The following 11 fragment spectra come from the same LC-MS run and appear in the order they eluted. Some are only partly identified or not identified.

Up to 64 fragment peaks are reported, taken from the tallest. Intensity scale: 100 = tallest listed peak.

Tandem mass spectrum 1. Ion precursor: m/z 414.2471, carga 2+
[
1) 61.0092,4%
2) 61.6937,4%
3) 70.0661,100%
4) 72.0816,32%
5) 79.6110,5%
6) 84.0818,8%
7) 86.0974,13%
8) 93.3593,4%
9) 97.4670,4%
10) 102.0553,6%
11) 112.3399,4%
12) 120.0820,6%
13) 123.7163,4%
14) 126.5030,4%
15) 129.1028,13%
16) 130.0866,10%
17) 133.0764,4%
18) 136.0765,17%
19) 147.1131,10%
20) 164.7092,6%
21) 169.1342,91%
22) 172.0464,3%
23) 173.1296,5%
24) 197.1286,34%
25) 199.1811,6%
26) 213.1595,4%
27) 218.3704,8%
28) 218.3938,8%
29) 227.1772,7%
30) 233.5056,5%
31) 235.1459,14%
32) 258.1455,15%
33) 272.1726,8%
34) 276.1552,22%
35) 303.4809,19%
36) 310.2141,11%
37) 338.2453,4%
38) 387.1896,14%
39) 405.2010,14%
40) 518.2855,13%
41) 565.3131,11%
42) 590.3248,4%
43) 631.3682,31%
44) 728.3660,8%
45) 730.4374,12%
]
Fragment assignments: y1 +K = 147.1131 | y2 +E = 276.1552 | y3 +E = 405.2010 | y4 +I = 518.2855 | y5 +L = 631.3682 | y6 +V = 730.4374 | b2 +PV = 197.1286 | b3 +L = 310.2141 | y1-H2O = 129.1028 | y1-NH3 = 130.0866 | y2-H2O = 258.1455 | y3-H2O = 387.1896 | a2 = 169.1342 | int(LI-CO) = 199.1811 | int(VL) = 213.1595 | int(LI) = 227.1772 | imm(P) = 70.0661 | imm(V) = 72.0816 | imm(K-NH3) = 84.0818 | imm(L/I) = 86.0974 | imm(E) = 102.0553
Ranking:
#1 PVLIEEK 99%
Mods: none
Calculated mass: 826.4800 Da

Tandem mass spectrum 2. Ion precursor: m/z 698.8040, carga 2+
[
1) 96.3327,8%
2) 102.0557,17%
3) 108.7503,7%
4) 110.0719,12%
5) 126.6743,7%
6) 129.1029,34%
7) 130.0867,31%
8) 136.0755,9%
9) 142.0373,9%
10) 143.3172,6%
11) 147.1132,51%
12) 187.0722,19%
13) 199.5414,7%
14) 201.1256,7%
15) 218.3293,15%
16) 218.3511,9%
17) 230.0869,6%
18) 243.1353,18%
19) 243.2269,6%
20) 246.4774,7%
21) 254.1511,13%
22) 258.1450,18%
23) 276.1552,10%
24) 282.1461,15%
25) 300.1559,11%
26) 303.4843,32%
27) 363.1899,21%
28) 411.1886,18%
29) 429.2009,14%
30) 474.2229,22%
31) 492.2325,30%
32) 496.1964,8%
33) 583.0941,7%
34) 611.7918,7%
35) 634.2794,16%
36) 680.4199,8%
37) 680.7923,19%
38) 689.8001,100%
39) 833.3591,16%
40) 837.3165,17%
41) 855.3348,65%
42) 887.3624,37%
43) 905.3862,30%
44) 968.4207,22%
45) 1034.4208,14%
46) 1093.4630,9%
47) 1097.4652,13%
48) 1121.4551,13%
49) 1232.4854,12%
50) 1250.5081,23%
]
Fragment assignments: y1 +K = 147.1132 | y2 +E = 276.1552 | y3 +S = 363.1899 | y4 +E = 492.2325 | y7 +PE(na)D = 855.3348 | y8 +L = 968.4207 | y9 +E = 1097.4652 | y11++ +GL = 634.2794 | b2 +EG = 187.0722 | b3 +L = 300.1559 | b4 +E = 429.2009 | b8 = 905.3862 | b9 +E = 1034.4208 | b10 +S = 1121.4551 | b11 +E = 1250.5081 | y1-H2O = 129.1029 | y1-NH3 = 130.0867 | y2-H2O = 258.1450 | y4-H2O = 474.2229 | y7-H2O = 837.3165 | b3-H2O = 282.1461 | b4-H2O = 411.1886 | b11-H2O = 1232.4854 | a1 = 102.0557 | a10 = 1093.4630 | precursor-H2O++ = 689.8001 | int(LE) = 243.1353
Ranking:
#1 EGLELPEDESEK plus a sodium ion in place of a proton (+21.982 Da), site not determined 90%

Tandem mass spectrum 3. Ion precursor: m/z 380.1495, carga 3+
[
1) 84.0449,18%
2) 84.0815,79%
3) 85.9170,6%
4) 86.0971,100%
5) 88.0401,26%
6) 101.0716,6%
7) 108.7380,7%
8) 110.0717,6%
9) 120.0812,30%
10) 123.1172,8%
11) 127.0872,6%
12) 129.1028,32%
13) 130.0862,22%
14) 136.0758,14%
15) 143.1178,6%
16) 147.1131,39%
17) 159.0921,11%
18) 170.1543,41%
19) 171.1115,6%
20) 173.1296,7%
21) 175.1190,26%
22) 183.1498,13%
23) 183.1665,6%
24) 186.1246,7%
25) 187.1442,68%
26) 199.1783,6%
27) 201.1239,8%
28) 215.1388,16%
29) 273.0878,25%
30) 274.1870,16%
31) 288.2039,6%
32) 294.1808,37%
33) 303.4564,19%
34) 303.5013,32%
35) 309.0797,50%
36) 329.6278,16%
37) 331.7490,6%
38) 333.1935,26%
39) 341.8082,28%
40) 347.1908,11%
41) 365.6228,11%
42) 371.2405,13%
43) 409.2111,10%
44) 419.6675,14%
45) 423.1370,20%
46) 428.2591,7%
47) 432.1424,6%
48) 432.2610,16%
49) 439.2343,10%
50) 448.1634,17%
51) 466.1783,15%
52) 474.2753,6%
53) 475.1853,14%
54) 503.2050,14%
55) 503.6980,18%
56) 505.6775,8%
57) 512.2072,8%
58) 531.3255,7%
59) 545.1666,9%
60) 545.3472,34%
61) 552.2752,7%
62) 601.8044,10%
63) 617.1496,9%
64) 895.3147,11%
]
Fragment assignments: y1 +K = 147.1131 | y2 +F = 294.1808 | y3 +D = 409.2111 | y6++ +YD(ca)L = 419.6675 | y8++ +GQ = 512.2072 | y8+++ = 341.8082 | b5 = 617.1496 | y1-H2O = 129.1028 | y1-NH3 = 130.0862 | y7-NH3++ = 475.1853 | y8-H2O++ = 503.2050 | y8-NH3++ = 503.6980 | a1 = 88.0401 | imm(Q-NH3) = 84.0449 | imm(K-NH3) = 84.0815 | imm(L/I) = 86.0971 | imm(Q) = 101.0716 | imm(F) = 120.0812 | imm(Y) = 136.0758
Ranking:
#1 DGQYDLDFK, carrying a calcium ion in place of two protons (+37.947 Da) at an undetermined site 90%

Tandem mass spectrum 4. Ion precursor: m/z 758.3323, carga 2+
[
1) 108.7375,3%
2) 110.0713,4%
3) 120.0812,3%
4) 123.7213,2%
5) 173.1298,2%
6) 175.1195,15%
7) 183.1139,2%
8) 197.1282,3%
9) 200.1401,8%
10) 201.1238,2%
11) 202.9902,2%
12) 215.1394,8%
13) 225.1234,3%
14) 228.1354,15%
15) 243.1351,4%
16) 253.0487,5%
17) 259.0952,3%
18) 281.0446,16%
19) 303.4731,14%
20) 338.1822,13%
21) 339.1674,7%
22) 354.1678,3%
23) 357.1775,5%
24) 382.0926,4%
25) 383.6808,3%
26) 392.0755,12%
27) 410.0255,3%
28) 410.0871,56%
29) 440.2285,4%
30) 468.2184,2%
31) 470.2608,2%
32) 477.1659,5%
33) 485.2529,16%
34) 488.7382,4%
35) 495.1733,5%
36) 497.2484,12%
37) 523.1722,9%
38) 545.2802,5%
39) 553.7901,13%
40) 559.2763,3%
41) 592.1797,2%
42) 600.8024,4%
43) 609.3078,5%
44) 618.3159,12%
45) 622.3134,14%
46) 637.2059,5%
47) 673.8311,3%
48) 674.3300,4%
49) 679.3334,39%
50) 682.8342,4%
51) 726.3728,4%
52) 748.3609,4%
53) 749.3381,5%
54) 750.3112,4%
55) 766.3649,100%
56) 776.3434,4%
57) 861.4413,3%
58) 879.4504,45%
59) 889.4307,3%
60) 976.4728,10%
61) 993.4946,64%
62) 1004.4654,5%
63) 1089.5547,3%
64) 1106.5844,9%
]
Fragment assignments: y1 +R = 175.1195 | y2 +Y = 338.1822 | y3 +F = 485.2529 | y4 +H = 622.3134 | y5 +G = 679.3334 | y6 +S = 766.3649 | y7 +L = 879.4504 | y7++ = 440.2285 | y8 +N = 993.4946 | y8++ = 497.2484 | y9 +L = 1106.5844 | y9++ = 553.7901 | y10++ +E = 618.3159 | y11++ +E = 682.8342 | b2 +C[+47.9847]E = 281.0446 | b3 +E = 410.0871 | b4 +L = 523.1722 | y6-H2O = 748.3609 | y7-H2O = 861.4413 | y8-NH3 = 976.4728 | y8-NH3++ = 488.7382 | y9-NH3 = 1089.5547 | y9-NH3++ = 545.2802 | y10-H2O++ = 609.3078 | y11-H2O++ = 673.8311 | y11-NH3++ = 674.3300 | b3-H2O = 392.0755 | a2 = 253.0487 | a3 = 382.0926 | a4 = 495.1733 | int(LS-CO) = 173.1298 | int(LS-H2O) = 183.1139 | int(LN-CO) = 200.1401 | int(LS) = 201.1238 | int(EL-CO) = 215.1394 | int(EL-H2O) = 225.1234 | int(LN) = 228.1354 | int(EL) = 243.1351 | int(EE) = 259.0952 | int(ELN-H2O) = 339.1674 | int(ELN) = 357.1775 | int(ELNL) = 470.2608 | imm(H) = 110.0713 | imm(F) = 120.0812
Ranking:
#1 C[+47.9847]EELNLSGHFYR 40%
#2 another sequence or form 60%

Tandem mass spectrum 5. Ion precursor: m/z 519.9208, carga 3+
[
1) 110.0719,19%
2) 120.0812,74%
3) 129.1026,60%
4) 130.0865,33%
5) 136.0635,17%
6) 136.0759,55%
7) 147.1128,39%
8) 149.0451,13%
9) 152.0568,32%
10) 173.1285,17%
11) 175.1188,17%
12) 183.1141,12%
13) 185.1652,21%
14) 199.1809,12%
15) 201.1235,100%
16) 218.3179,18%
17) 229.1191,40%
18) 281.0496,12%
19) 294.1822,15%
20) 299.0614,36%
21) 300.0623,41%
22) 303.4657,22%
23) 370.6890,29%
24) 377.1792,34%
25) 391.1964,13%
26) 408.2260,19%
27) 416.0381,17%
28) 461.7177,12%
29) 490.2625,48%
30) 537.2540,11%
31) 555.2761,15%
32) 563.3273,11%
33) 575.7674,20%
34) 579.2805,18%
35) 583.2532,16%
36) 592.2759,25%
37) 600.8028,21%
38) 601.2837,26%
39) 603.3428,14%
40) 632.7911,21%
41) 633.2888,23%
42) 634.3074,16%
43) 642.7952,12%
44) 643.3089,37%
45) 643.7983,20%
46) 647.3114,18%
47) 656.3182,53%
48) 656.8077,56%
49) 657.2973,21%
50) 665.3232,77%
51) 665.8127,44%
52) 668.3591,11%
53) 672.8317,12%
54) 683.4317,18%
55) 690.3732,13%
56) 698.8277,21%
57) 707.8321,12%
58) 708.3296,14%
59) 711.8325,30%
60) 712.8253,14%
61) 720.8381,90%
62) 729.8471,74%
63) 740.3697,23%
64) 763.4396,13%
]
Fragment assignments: y1 +K = 147.1128 | y2 +F = 294.1822 | y3 +N = 408.2260 | y11++ = 600.8028 | y12++ +E = 665.3232 | y13++ +E = 729.8471 | b2 +VE = 229.1191 | y1-H2O = 129.1026 | y1-NH3 = 130.0865 | y3-NH3 = 391.1964 | y12-H2O++ = 656.3182 | y12-NH3++ = 656.8077 | y13-H2O++ = 720.8381 | a2 = 201.1235 | imm(F) = 120.0812
Ranking:
#1 VEEGVLVATVDNFK + a calcium ion in place of two protons (+37.947 Da) (site open) 40%
#2 another sequence or form 60%

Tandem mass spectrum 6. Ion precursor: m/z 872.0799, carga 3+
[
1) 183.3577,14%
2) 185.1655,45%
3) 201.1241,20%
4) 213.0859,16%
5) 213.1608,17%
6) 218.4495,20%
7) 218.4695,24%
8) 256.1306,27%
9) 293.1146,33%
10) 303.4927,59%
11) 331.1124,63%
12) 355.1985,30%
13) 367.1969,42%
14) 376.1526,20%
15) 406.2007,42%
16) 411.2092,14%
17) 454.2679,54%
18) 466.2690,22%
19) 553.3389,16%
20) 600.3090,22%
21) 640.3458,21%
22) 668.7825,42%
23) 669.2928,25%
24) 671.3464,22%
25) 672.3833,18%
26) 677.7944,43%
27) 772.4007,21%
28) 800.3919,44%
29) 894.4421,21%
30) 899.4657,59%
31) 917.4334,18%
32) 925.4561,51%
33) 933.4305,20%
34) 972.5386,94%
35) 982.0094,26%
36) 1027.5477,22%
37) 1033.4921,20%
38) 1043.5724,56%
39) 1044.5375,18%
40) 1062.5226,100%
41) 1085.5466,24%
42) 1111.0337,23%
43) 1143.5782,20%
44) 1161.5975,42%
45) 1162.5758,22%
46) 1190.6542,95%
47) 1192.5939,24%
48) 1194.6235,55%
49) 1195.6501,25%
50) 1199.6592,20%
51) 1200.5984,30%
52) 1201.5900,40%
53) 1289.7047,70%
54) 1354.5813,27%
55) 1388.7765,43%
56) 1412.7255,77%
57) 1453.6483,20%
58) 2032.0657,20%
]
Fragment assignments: y6 = 600.3090 | y7 +A = 671.3464 | y8 +E = 800.3919 | y9 +V = 899.4657 | y10 +Y = 1062.5226 | y11 +V = 1161.5975 | y18++ = 925.4561 | y19++ +I = 982.0094 | y21++ +EE = 1111.0337 | y22++ +Y = 1192.5939 | b12 = 1354.5813 | b13 +V = 1453.6483 | y11-H2O = 1143.5782 | b2-H2O = 213.0859 | b3-H2O = 376.1526 | b8-H2O = 917.4334
Ranking:
#1 ETYEEIGLNPADVVYVEAHGTGTK plus a sodium ion in place of a proton (+21.982 Da), site not determined 40%
#2 another sequence or form 60%

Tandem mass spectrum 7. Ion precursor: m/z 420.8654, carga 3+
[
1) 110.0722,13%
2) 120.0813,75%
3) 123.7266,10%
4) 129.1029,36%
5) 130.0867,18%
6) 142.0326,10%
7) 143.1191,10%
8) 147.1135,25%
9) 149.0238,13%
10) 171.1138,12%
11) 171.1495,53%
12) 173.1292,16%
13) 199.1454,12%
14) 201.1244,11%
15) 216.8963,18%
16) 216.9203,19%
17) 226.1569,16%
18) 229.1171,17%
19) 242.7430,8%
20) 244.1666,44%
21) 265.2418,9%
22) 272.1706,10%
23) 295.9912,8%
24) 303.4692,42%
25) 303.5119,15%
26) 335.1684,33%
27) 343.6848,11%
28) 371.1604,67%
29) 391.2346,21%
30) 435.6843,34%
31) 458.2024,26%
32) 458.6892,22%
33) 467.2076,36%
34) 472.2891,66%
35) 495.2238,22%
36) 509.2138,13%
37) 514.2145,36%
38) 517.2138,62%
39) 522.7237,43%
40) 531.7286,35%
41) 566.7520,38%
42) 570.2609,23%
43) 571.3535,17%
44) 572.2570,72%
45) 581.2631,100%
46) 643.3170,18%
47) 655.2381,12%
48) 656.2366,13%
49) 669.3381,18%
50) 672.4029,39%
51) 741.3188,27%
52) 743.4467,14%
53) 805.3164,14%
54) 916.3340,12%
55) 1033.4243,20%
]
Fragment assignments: y1 +K = 147.1135 | y2 +P = 244.1666 | y3 +F = 391.2346 | y7++ = 467.2076 | y8++ +E = 531.7286 | y9++ +V = 581.2631 | b2 +VV = 199.1454 | b6 = 741.3188 | y1-H2O = 129.1029 | y1-NH3 = 130.0867 | y2-H2O = 226.1569 | y5-H2O = 655.2381 | y7-H2O++ = 458.2024 | y7-NH3++ = 458.6892 | y8-H2O++ = 522.7237 | y9-H2O++ = 572.2570 | a2 = 171.1495 | int(VE-CO) = 201.1244 | int(VE) = 229.1171 | imm(F) = 120.0813
Ranking:
#1 VVELFDEFPK + a calcium ion in place of two protons (+37.947 Da) (site open) 90%

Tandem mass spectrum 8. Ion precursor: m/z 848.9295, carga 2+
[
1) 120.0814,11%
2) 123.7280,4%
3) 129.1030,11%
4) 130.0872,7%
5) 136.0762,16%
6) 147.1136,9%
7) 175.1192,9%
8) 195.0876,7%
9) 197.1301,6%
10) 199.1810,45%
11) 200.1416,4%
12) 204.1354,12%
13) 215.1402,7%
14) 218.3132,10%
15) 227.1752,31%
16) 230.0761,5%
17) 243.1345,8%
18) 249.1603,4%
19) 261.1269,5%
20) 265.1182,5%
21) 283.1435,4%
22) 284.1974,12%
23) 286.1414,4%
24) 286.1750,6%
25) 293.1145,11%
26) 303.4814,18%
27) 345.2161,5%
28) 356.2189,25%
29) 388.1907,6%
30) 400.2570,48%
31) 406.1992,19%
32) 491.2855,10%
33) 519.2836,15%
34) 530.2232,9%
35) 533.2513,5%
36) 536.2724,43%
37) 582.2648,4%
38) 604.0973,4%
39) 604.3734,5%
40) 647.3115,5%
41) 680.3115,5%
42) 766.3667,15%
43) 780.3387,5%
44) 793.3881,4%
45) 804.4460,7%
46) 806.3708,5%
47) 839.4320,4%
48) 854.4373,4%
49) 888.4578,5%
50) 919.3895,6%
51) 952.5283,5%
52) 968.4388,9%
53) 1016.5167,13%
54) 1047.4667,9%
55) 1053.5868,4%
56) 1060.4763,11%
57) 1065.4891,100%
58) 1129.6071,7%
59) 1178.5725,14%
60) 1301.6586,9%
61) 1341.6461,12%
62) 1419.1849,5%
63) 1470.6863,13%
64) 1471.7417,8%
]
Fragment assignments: y1 +K = 147.1136 | y4 +PYE = 536.2724 | y6 +TE = 766.3667 | y7 +W(ox) = 968.4388 | y8 +P = 1065.4891 | y8++ = 533.2513 | y9 +L = 1178.5725 | y10 +Y = 1341.6461 | y11 +E = 1470.6863 | b2 +LI = 227.1752 | b3 +E = 356.2189 | b4 +Y = 519.2836 | y1-H2O = 129.1030 | y1-NH3 = 130.0872 | y5-H2O = 647.3115 | y8-H2O = 1047.4667 | a2 = 199.1810 | a4 = 491.2855 | int(IE-CO) = 215.1402 | int(IE) = 243.1345 | int(EY-CO) = 265.1182 | int(EY) = 293.1145 | int(IEY-H2O) = 388.1907 | int(IEY) = 406.1992 | int(PW(ox)TE) = 530.2232 | imm(Y) = 136.0762
Ranking:
#1 LIEYLPW(ox)TEPYEK 75%
#2 another sequence or form 25%

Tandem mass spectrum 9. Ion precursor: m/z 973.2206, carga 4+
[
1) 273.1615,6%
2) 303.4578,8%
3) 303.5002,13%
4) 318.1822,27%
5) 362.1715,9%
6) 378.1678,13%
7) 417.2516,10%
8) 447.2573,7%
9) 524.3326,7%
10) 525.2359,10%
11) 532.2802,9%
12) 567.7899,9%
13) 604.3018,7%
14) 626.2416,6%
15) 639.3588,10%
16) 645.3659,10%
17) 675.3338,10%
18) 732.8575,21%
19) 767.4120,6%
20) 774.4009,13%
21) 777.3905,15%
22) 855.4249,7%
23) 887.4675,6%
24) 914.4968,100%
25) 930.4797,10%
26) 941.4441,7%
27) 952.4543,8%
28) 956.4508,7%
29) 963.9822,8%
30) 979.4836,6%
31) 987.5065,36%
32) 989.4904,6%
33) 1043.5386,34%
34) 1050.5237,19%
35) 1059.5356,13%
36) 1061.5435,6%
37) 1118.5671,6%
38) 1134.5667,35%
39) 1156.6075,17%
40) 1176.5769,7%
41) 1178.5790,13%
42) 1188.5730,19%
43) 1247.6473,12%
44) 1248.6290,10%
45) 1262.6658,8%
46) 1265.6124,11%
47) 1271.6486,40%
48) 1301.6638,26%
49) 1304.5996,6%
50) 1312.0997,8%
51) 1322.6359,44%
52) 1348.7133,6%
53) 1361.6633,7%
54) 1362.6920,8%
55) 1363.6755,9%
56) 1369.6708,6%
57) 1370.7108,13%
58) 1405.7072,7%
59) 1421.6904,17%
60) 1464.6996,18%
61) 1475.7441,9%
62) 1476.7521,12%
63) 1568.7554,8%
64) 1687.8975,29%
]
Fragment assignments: y4 = 524.3326 | y5 +D = 639.3588 | y6 +Q = 767.4120 | y7 +Y = 930.4797 | y8 +G = 987.5065 | y9 +F = 1134.5667 | y9++ = 567.7899 | y10 +I = 1247.6473 | y11 +T = 1348.7133 | y16++ = 956.4508 | b6-NH3 = 626.2416 | b24-H2O++ = 1312.0997
Ranking:
#1 ADINNDALTFHPAM(ox)AHQIFGETETIFGYQDLHVR isolated at M+2 80%
#2 another sequence or form 20%

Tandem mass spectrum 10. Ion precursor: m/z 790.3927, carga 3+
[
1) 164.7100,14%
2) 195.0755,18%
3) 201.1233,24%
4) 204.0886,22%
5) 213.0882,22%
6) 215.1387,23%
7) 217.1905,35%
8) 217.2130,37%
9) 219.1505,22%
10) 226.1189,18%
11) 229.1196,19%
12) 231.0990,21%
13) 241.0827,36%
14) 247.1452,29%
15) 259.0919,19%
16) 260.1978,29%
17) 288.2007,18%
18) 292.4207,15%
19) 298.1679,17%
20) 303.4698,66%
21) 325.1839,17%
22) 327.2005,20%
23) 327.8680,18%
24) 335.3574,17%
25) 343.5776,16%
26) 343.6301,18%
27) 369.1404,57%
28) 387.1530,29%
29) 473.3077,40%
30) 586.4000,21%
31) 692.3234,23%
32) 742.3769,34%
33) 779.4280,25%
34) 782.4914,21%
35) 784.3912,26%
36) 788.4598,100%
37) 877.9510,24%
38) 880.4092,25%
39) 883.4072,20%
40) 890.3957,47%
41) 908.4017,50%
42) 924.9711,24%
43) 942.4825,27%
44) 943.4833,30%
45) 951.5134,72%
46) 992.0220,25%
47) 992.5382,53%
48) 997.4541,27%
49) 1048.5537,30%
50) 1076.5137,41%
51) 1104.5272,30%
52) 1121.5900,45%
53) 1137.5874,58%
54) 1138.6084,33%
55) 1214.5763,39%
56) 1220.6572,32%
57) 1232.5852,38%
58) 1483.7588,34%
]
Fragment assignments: no ion series assigned
Ranking: no confident match

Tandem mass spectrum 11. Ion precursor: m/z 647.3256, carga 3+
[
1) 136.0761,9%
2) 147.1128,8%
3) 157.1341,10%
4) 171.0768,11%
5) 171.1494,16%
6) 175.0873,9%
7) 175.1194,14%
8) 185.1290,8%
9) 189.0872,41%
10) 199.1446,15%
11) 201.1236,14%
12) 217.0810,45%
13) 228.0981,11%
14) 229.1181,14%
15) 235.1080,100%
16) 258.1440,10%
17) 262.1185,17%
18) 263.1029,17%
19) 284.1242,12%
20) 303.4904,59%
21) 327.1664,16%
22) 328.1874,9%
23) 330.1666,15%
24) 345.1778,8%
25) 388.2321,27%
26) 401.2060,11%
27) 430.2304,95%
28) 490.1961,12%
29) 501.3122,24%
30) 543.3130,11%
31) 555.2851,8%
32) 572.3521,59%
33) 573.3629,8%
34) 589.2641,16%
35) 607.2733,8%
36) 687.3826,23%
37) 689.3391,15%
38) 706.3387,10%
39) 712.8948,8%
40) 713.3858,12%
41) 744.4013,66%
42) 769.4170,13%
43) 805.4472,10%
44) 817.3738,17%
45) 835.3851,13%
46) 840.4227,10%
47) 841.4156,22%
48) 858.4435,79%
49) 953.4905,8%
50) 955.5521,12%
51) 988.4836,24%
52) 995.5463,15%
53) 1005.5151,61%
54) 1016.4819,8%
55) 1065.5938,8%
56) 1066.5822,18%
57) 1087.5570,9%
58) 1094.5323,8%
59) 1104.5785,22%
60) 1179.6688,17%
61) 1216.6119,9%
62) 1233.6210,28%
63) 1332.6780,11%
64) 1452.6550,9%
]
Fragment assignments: y1 +R = 175.1194 | y3 +NV = 388.2321 | y4 +I = 501.3122 | y5 +A = 572.3521 | y6 +D = 687.3826 | y7 +G = 744.4013 | y8 +N = 858.4435 | y9 +F = 1005.5151 | y10 +V = 1104.5785 | y11 +E = 1233.6210 | y12 +V = 1332.6780 | b2 +DF = 263.1029 | b6 = 607.2733 | b7 +V = 706.3387 | b8 +E = 835.3851 | y8-H2O = 840.4227 | y8-NH3 = 841.4156 | y9-NH3 = 988.4836 | y10-NH3 = 1087.5570 | y11-NH3 = 1216.6119 | b5-H2O = 490.1961 | b6-H2O = 589.2641 | b8-H2O = 817.3738 | a2 = 235.1080 | int(AI-CO) = 157.1341 | int(VV-CO) = 171.1494 | int(AI) = 185.1290 | int(VV) = 199.1446 | int(TV) = 201.1236 | int(VE) = 229.1181 | int(GTV) = 258.1440 | int(FN) = 262.1185 | int(VVE) = 328.1874 | int(SGTV) = 345.1778
Ranking:
#1 DFSGTVVEVFNGDAINVR isolated at M+1 99%
Mods: none
Calculated mass: 1937.9483 Da

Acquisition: This sample is of Drosophila melanogaster origin. Cells were separated with a subcellular protein fractionation kit with an adapted MNase step, then digested by iST with SP3. Peptides were run on nanoLC C18 with a 50-min gradient and DDA on a Q Exactive HF or Orbitrap Exploris 480. Experimental condition: material: cultured cells; medium: Schneider's Drosophila medium; time: 48 h. The enzyme used for digestion was trypsin. How were the spectra acquired? On Q Exactive HF, using HCD.